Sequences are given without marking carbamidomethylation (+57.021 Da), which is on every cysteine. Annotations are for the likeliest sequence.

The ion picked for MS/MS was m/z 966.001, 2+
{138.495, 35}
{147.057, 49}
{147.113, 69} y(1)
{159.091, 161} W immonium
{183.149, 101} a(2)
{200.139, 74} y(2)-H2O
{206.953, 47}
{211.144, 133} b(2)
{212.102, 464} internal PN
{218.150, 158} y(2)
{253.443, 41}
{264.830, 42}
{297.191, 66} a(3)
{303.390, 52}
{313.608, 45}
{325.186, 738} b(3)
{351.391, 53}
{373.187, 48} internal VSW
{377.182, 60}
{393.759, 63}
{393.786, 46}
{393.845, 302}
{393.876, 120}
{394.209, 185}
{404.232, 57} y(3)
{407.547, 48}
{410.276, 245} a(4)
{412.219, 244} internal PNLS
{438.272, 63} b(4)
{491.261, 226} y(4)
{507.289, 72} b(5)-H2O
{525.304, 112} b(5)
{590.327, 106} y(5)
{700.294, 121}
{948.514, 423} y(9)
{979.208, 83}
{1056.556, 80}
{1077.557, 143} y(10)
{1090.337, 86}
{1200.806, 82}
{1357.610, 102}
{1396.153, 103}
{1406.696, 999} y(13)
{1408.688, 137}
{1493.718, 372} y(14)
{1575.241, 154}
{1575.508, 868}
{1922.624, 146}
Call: LPNLSPTMETGTVVSWAK
Confidence in the match: 0.99
Mods: none
Calculated monoisotopic mass: 1929.9870 Da
Intensity explained: 62%
Bonds covered: 11 of 17
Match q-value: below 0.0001

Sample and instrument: Sample from Schistosoma mansoni. Experimental condition: material: esophageal fragment of adult worm; time: adult, 45 days after mouse infection. Digestion was done with trypsin. The spectra were recorded on Q Exactive HF.